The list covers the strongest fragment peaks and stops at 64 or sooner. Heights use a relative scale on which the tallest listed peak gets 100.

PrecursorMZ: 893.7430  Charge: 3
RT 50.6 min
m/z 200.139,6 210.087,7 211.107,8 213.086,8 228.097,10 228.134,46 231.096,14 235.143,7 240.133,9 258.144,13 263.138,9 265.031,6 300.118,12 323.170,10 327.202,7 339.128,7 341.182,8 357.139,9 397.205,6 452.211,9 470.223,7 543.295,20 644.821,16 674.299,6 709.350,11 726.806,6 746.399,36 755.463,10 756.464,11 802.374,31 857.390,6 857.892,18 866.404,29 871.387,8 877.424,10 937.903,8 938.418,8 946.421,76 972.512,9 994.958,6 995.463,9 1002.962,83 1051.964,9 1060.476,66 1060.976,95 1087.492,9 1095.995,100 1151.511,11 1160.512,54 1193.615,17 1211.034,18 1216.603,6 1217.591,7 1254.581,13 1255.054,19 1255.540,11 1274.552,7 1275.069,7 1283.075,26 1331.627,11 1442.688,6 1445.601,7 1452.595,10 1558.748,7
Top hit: LGSTEADLC(+57.02)QGEEAAREDC(+57.02)LQGIR picked at isotope +1
Estimated confidence: 0.90
Lower-ranked matches: none
Modified residues: carbamidomethylation on C9 and carbamidomethylation on C19
Theoretical neutral mass: 2677.2072 Da
Intensity explained: 68%
Source protein: Tetraspanin-32 (TSPAN32, Q96QS1)
Organism: Homo sapiens
Order not shown by the fragments: G2-S3, G11-E12, A15-D18, C19-R24
Fragment matches: y(19)++ (1095.995), y(18)++ iso1 (1060.976), y(17)++ (1002.962), y(16)++ (946.421), y(18)++ (1060.476), y(20)++ (1160.512), y(6)+ (746.399), y(14)++ (802.374), y(15)++ (866.404), y(23)++ (1283.075), y(21)++ (1211.034), y(15)-NH3++ (857.892), y(11)++ (644.821), int. TE (231.096), b(3)+ (258.144), y(12)++ (709.350), y(20)-H2O++ (1151.511), y(18)-NH3++ (1051.964), b(3)-H2O+ (240.133), y(19)-NH3++ (1087.492), y(16)-NH3++ (937.903), b(4)-H2O+ (341.182), int. TE-H2O (213.086), y(23)-NH3++ (1274.552), y(10)+ (1217.591), b(5)-H2O+ (470.223), b(7)+ (674.299), y(15)-H2O++ (857.390)

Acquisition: Sample source (organism): Homo sapiens. Experimental condition: clinical group: rheumatoid arthritis; material: CD8+ T cells; treatment: tocilizumab; time: 4 months; method: LC-MS/MS Q Exactive. Cleavage enzyme: trypsin. For these spectra the fragmentation method was HCD.